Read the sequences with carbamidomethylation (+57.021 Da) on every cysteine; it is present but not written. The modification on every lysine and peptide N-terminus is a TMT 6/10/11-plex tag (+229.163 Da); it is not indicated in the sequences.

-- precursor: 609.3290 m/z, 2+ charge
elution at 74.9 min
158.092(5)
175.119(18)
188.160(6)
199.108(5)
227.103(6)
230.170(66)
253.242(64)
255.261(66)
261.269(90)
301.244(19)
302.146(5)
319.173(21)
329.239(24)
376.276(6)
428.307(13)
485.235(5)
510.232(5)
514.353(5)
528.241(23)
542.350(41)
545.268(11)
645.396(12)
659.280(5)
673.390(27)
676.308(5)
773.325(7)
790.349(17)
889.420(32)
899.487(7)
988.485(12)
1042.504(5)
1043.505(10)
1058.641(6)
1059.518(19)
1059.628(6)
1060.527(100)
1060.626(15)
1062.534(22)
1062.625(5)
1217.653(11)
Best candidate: VVNMPEGSR
Chance of being right: 99%
Modified residues: only the fixed ones; Molecular formula: C48[13C]4H89N14[15N]O16S; Theoretical neutral mass: 1216.6437 Da; Error: -0.2 ppm; Share of listed intensity explained: 45%; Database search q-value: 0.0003; Protein's organism: Mytilus galloprovincialis; Observed mass: 1216.643 Da; Residues whose order the peaks leave open: P5-E6, G7-S8
Marked peaks:
175.119 → y1
319.173 → y3
545.268 → y5
676.308 → y6
790.349 → y7
889.420 → y8
329.239 → b1
428.307 → b2
542.350 → b3
673.390 → b4
899.487 → b6
158.092 → y1-NH3
302.146 → y3-NH3
528.241 → y5-NH3
659.280 → y6-NH3
773.325 → y7-NH3
301.244 → a1
514.353 → a3
645.396 → a4
1217.653 → prec
230.170 → whole tag

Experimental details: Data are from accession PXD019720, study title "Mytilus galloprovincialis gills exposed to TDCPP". Sample origin: Mytilus galloprovincialis. Conditions of this sample: run type: fraction series; material: gills; mixed conditions: control, solvent control (acetone) and TDCPP 10 µg/L at 7 and 28 days; extract: high pH reversed-phase peptide fraction; fraction: fraction 4. The protease used was trypsin. Instrument for these spectra: LTQ Orbitrap Elite.